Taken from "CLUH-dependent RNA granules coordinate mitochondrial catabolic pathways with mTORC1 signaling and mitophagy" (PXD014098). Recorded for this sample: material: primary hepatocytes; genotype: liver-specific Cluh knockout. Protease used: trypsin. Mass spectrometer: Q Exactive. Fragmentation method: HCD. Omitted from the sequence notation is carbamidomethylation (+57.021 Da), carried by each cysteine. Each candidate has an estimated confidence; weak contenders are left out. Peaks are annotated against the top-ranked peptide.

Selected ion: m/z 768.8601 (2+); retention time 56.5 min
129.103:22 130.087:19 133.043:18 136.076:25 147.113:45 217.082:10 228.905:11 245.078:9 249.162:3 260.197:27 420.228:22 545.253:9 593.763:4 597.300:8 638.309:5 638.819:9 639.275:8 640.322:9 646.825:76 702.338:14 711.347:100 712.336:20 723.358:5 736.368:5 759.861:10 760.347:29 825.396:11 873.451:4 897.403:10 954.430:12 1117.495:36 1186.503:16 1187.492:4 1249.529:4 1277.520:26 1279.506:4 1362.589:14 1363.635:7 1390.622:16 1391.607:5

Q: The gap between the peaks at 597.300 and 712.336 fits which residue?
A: A difference of 115.036 is observed; it matches aspartate (D), residue mass 115.027.

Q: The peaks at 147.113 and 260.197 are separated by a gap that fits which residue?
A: Difference 113.084, in line with leucine or isoleucine (L/I) (residue mass 113.084).

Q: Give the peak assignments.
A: y1+ 147.113; y2+ 260.197; y3+ 420.228; y5+ 640.322; y7+ 825.396; y11++ 646.825; y12++ 711.347; b2+ 245.078; b5+ 597.300; b6+ 712.336; b8+ 897.403; b9+ 954.430; b10+ 1117.495; b11+ 1277.520; b11++ 639.275; b12+ 1390.622; y1-H2O+ 129.103; y1-NH3+ 130.087; y11-NH3++ 638.309; y12-H2O++ 702.338; a2+ 217.082; a11+ 1249.529; p-H2O++ 759.861; p-NH3++ 760.347; imm(C(cam)) 133.043; imm(Y) 136.076

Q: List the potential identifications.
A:
* DEPVRDANGYCIK - firm